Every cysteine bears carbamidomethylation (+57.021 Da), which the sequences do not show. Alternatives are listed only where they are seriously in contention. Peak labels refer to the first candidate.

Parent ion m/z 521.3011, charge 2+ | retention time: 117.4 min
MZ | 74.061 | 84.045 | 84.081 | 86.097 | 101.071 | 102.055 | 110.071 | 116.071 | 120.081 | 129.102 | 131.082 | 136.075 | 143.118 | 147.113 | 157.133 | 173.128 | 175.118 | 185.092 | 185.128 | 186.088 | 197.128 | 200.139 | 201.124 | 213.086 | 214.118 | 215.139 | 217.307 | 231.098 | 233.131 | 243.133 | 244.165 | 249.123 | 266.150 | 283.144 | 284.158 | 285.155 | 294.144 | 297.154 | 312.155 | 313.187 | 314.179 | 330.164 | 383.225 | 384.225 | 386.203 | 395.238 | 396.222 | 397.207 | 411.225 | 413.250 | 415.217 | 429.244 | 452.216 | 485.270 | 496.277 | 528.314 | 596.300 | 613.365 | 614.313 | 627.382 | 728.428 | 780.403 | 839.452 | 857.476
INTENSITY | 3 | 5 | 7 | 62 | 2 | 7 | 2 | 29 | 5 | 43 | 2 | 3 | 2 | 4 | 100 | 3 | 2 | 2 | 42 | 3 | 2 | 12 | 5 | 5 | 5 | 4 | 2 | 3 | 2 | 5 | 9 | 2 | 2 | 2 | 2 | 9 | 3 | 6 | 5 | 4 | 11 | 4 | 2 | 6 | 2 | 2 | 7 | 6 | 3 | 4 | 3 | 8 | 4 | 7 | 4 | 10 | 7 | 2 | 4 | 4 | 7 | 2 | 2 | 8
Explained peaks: 116.07 [y1 +P], 244.17 [y2 +K], 429.24 [y4 +NA], 528.31 [y5 +V], 627.38 [y6 +V], 728.43 [y7 +T], 857.48 [y8 +E], 185.13 [b2 +AL], 415.22 [b4 +ET], 839.45 [y8-H2O], 397.21 [b4-H2O], 496.28 [b5-H2O], 157.13 [a2], 173.13 [internal TV-CO], 186.09 [internal NA], 200.14 [internal AK], 201.12 [internal TV], 213.09 [internal ET-H2O], 214.12 [internal VN], 215.14 [internal LE-CO], 231.10 [internal ET], 243.13 [internal LE], 285.16 [internal VNA], 312.16 [internal ETV-H2O], 313.19 [internal VVN], 314.18 [internal NAK], 330.16 [internal ETV], 384.23 [internal VVNA], 413.25 [internal VNAK], 74.06 [imm T], 84.05 [imm E-H2O], 84.08 [imm K-NH3], 86.10 [imm L/I], 102.06 [imm E]
Putative peptide: ALETVVNAKP (0.99)
Modified residues: none
Share of listed intensity explained: 75%
Bond coverage: 7 of 9
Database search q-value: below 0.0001
Protein: NADH dehydrogenase [ubiquinone] 1 alpha subcomplex subunit 2 (ndufa2, Q4VBI5)
Protein positions: 92-101
Species: Danio rerio
Order taken from the database: A1-L2, N7-A8

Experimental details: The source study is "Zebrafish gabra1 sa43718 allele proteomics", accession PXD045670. The biological source of the sample is Danio rerio. Sample details: material: whole brain homogenate. enzyme=trypsin. For these measurements the instrument was Q Exactive.